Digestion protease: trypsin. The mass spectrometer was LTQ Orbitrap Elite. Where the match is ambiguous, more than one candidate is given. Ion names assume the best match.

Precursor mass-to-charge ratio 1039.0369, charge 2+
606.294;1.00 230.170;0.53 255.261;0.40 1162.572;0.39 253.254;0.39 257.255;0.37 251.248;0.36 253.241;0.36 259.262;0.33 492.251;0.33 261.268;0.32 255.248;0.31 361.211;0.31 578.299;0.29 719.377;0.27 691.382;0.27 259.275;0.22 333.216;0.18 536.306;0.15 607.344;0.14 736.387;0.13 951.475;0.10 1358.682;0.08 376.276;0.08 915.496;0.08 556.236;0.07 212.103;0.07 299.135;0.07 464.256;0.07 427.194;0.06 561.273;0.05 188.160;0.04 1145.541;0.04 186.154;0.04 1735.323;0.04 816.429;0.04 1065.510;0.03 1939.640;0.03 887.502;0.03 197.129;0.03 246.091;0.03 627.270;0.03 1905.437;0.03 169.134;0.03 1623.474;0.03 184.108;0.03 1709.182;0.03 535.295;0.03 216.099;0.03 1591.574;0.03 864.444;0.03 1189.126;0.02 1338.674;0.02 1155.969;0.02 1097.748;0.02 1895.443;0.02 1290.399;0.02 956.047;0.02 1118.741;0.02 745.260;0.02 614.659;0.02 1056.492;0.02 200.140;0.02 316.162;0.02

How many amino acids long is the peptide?
Number of residues: 14.

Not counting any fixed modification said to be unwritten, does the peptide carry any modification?
Yes. What should be reported: a TMT 6/10/11-plex tag on the N-terminus, carbamidomethylation on C13 and a TMT 6/10/11-plex tag on K14.

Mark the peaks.
376.276 y1 | 536.306 y2 | 607.344 y3 | 736.387 y4 | 864.444 y5 | 951.475 y6 | 1065.510 y7 | 1162.572 y8 | 1358.682 y10 | 361.211 b1 | 492.251 b2 | 606.294 b3 | 719.377 b4 | 816.429 b5 | 915.496 b6 | 1145.541 y8-NH3 | 333.216 a1 | 464.256 a2 | 578.299 a3 | 691.382 a4 | 887.502 a6 | 169.134 internal-PV-CO | 184.108 internal-PN-CO | 197.129 internal-PV | 212.103 internal-PN | 216.099 internal-SQ | 246.091 internal-MN | 299.135 internal-PNS | 427.194 internal-PNSQ | 556.236 internal-PNSQE | 627.270 internal-PNSQEA | 230.170 cleaved tag

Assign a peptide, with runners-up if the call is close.
- [+229.1629]-MMNIPVPNSQEAC[+57.0215]K[+229.1629] - 0.99

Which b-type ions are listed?
b1, b2, b3, b4, b5 and b6.

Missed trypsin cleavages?
None present.

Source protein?
Dolichyl-diphosphooligosaccharide--protein glycosyltransferase subunit 2 (MGAL_10B046486, A0A8B6DX16), residues 59 to 72.